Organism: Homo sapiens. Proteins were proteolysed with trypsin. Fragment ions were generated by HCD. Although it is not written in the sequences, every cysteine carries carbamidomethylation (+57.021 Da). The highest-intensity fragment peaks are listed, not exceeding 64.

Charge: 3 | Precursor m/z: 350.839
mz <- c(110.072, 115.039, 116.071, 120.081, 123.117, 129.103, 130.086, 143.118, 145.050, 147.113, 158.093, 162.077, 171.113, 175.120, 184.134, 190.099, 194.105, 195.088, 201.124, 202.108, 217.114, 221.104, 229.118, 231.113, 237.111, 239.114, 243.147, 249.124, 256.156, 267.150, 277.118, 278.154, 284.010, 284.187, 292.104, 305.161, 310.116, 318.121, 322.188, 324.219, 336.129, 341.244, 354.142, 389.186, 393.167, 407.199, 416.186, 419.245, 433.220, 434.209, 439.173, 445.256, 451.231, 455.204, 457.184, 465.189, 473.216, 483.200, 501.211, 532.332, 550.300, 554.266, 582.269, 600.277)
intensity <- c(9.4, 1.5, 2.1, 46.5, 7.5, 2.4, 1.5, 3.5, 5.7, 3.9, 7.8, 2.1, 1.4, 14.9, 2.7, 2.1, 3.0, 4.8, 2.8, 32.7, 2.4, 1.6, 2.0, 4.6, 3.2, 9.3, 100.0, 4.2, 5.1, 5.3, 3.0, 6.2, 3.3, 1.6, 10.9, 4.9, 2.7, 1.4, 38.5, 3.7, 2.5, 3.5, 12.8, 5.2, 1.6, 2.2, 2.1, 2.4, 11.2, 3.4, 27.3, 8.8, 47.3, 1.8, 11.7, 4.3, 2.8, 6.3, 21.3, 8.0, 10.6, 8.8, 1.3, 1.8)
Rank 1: HTN(deam)FVEFR
Posterior probability: 0.99
Also possible: none in contention
Chemical formula: C48H67N13O14; Calculated mass: 1049.4930 Da; Intensity explained: 46%; Bond coverage: 6 of 7; From protein: AP-2 complex subunit sigma (AP2S1, P53680); Location: 46-53; Observed mass: 1049.495 Da; Order not fixed by the main ion series: H1-T2
Interpreted peaks: 110.072 (imm H); 120.081 (imm F); 158.093 (y1-NH3); 175.120 (y1); 201.124 (VE-CO internal); 217.114 (y3-H2O++); 221.104 (b2-H2O); 229.118 (VE internal); 239.114 (b2); 249.124 (EF-CO internal); 277.118 (EF internal); 305.161 (y2-NH3); 322.188 (y2); 336.129 (b3-H2O); 354.142 (b3); 433.220 (y3-H2O); 434.209 (y3-NH3); 451.231 (y3); 473.216 (a4); 483.200 (b4-H2O); 501.211 (b4); 550.300 (y4); 582.269 (b5-H2O); 600.277 (b5)